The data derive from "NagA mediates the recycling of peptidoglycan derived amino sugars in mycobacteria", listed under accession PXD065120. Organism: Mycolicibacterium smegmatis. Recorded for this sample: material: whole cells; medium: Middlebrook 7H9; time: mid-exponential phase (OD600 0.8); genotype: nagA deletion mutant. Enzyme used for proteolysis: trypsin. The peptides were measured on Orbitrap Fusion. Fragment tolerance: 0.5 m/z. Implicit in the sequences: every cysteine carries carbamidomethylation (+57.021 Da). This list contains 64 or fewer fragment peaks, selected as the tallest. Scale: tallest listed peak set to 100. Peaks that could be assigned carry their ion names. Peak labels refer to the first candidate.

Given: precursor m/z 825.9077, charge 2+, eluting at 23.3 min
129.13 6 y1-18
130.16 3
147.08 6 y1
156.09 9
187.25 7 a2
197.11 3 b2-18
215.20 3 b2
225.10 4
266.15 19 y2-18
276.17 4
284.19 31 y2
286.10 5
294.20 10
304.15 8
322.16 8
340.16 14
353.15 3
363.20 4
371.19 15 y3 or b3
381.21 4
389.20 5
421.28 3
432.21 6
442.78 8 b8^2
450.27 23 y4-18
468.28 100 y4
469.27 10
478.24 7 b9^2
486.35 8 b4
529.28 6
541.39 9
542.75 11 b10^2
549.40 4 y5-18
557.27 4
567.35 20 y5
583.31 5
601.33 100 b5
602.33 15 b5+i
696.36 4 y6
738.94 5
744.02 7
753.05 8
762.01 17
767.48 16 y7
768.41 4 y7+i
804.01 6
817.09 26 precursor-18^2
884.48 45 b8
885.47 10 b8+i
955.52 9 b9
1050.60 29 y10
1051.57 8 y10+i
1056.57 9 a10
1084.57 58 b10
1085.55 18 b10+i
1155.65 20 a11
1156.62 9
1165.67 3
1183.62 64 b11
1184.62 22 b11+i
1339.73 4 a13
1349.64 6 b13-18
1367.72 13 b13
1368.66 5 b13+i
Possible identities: {"TLRDDPADAEVPSHK": 0.99}
PTMs: none
Theoretical neutral mass: 1649.8009 Da
Precursor error: -0.0 ppm
Organism: Mycolicibacterium smegmatis
Observed mass: 1649.801 Da
Order not shown by the fragments: T1-L2, R3-D4, P6-D8, P12-S13